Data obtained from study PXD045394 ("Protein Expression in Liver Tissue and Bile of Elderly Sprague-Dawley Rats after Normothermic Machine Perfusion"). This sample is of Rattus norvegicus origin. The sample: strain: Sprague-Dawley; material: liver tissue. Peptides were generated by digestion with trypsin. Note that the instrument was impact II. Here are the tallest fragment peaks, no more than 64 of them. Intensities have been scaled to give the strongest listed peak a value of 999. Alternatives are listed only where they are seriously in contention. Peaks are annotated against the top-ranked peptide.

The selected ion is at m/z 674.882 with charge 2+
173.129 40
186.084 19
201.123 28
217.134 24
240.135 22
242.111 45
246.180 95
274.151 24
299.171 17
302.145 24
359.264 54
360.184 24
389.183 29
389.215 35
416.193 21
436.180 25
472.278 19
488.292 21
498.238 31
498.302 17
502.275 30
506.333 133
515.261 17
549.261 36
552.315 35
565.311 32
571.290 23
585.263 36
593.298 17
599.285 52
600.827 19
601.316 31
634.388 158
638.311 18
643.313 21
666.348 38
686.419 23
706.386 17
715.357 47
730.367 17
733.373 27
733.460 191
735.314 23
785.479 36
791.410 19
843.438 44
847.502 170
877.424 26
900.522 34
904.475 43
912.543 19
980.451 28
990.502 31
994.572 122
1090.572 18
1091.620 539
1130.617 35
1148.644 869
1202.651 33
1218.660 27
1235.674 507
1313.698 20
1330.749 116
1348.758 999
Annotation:
  246.18 y2
  359.26 y3
  506.33 y4
  634.39 y5
  733.46 y6
  847.50 y7
  994.57 y8
  1091.62 y9
  1148.64 y10
  1235.67 y11
  201.12 b2
  843.44 b8
  990.50 b9
  1202.65 b11
  1218.66 y11-NH3
  240.14 b3-H2O
  599.29 b6-NH3
  173.13 a2
  1348.76 p
  242.11 int(SGP)
  389.18 int(SGPF)
  389.22 int(QFL)
  416.19 int(GPFN)
Top hit: ISGPFNVQFLVK
Chance of being right: 0.99
Close rivals: none in contention
Formula: C65H101N15O16
Intensity explained: 79%
Bonds covered: 11 of 11
From protein: Carbamoyl-phosphate synthase [ammonia], mitochondrial (Cps1, P07756)
Protein positions: 1236-1247
Taxon: Rattus norvegicus
Cleavage: one end was not made by the enzyme
Stretches of unproven order: none